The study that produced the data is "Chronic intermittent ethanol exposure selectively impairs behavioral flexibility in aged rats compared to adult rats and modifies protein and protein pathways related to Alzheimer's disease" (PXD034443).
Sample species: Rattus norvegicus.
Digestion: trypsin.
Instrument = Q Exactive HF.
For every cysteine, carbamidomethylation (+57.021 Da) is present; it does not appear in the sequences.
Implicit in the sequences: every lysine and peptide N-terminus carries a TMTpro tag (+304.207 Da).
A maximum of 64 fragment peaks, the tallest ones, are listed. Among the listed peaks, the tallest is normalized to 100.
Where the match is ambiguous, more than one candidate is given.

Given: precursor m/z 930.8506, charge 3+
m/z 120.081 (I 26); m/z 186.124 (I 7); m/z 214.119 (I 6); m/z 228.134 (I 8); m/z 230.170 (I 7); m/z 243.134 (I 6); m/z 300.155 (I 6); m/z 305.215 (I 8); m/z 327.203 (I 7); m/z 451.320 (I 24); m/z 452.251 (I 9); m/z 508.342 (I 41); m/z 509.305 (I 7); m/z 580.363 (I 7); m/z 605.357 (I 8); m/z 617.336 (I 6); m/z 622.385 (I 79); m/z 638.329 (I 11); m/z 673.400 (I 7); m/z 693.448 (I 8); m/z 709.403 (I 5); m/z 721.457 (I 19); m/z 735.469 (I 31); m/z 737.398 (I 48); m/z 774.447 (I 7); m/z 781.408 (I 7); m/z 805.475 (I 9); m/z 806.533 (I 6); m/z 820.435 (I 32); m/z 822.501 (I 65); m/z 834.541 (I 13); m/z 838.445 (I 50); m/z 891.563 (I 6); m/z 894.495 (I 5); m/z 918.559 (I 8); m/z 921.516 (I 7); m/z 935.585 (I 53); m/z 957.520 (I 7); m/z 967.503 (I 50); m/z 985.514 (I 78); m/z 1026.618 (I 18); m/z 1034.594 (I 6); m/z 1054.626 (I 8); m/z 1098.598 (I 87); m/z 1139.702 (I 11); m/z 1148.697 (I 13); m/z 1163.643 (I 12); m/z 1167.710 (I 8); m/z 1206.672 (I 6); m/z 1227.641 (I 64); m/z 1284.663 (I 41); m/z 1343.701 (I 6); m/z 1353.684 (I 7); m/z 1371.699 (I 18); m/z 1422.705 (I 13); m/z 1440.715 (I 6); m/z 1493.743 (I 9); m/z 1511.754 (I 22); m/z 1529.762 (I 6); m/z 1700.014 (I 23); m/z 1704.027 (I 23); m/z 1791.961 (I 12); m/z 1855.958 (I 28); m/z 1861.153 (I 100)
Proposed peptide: M[Oxidation]WVTFLEGSSALNVLSLNGK [confident]
PTMs: oxidation on M1; Elemental formula: C114[13C]14H206N26[15N]4O36S; Precursor mass error: +0.6 ppm; Bond coverage: 17 of 19; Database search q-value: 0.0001; Measured neutral mass: 2789.530 Da; Order taken from the database: S10-A11, N13-V14
Assigned peaks:
  1098.598 b6
  622.385 y3
  985.514 b5
  822.501 y5
  1227.641 b7
  935.585 y6
  838.445 b4
  967.503 b5-18
  737.398 b3
  508.342 y2
  1284.663 b8
  820.435 b4-18
  735.469 y4
  1855.958 b14
  120.081 imm(F)
  451.320 y1
  1511.754 b11-18
  1371.699 b9
  1148.697 y8
  1163.643 b7-64
  1791.961 b14-64
  638.329 b2
  805.475 y5-17
  452.251 b1
  228.134 internal-LN
  305.215 tag ion
  605.357 y3-17
  918.559 y6-17
  673.400 b3-64
  921.516 b5-64
  957.520 a5
  1353.684 b9-18
  186.124 internal-NV-28
  774.447 b4-64
  327.203 internal-LNV
  1034.594 b6-64
  300.155 internal-LEG
  214.119 internal-NV
  1343.701 a9
  1529.762 b11
  1440.715 b10-18
  243.134 internal-LE
  709.403 a3